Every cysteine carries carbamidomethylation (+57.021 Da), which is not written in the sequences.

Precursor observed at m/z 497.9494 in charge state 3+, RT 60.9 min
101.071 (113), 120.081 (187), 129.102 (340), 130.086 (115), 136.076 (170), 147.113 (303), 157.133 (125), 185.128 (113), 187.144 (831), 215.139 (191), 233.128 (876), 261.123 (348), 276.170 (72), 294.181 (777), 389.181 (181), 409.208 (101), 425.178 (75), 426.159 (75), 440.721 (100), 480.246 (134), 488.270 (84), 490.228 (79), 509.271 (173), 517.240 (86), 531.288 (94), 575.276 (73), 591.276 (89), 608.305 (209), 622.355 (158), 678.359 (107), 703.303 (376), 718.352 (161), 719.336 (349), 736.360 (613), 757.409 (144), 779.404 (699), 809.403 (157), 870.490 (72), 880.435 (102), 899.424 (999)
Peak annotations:
147.113: y1 +K
509.271: y4 +AQY
622.355: y5 +I
757.409: b7
870.490: b8 +I
129.102: y1-H2O
130.086: y1-NH3
101.071: imm Q
136.076: imm Y
Possible identities:
* KLLEGSEIIAQYK (prob. 0.90)
Modified residues: none | Explained intensity: 16% | Bonds covered: 4 of 12 | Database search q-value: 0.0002 | Protein: Histidine ammonia-lyase (hutH, A0A6N2RBR9) | Location: 261-273 | Neutral mass: 1490.826 Da

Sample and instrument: Proteins were proteolysed with trypsin. These are HCD spectra acquired on Orbitrap Exploris 480.